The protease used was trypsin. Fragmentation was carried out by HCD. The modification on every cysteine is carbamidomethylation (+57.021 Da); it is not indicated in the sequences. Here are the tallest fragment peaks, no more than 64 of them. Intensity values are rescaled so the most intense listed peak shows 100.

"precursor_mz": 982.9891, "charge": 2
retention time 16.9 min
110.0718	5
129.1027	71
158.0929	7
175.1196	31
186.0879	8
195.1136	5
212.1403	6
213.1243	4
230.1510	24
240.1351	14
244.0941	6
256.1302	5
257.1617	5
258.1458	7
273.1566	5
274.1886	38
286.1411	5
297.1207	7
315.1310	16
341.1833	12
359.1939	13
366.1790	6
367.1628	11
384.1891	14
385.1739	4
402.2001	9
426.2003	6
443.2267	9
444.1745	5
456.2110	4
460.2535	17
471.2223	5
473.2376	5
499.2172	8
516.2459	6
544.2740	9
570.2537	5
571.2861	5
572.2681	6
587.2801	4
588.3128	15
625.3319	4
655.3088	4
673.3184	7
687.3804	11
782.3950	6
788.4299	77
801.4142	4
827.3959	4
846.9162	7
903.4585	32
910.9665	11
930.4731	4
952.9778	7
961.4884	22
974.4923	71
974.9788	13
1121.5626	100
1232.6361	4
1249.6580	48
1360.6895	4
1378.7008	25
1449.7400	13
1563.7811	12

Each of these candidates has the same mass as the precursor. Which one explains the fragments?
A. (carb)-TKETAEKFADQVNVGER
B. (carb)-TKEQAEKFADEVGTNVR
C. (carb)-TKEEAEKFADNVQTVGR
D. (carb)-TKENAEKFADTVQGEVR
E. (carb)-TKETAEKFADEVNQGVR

Choose D, (carb)-TKENAEKFADTVQGEVR. Compare the matched b and y ions: 9 for A, 8 for B, 7 for C, 21 for D and 9 for E.

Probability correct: 99%
Peaks accounted for: y_10 (1121.5626), y_7 (788.4299), y_9 (974.4923), y_11 (1249.6580), y_2 (274.1886), y_8 (903.4585), y_1 (175.1196), y_12 (1378.7008), int. KE-28 (230.1510), y_4 (460.2535), int. ENA (315.1310), y_5 (588.3128), b_3-18 (384.1891), int. KE-18 (240.1351), y_13 (1449.7400), y_14 (1563.7811), y_6 (687.3804), y_16^2 (910.9665), y_4-17 (443.2267), b_3 (402.2001), b_4-17 (499.2172), int. NA (186.0879), y_15^2 (846.9162), int. ENA-18 (297.1207), int. KE (258.1458), y_1-17 (158.0929), y_14^2 (782.3950), int. EN (244.0941), b_4 (516.2459), b_2 (273.1566), int. ENAE (444.1745), int. GEV (286.1411), y_5-17 (571.2861), y_2-17 (257.1617), b_2-17 (256.1302), b_5-17 (570.2537), y_12-18 (1360.6895), b_5 (587.2801), y_11-17 (1232.6361), b_7-17 (827.3959), y_11^2 (625.3319), b_3-17 (385.1739)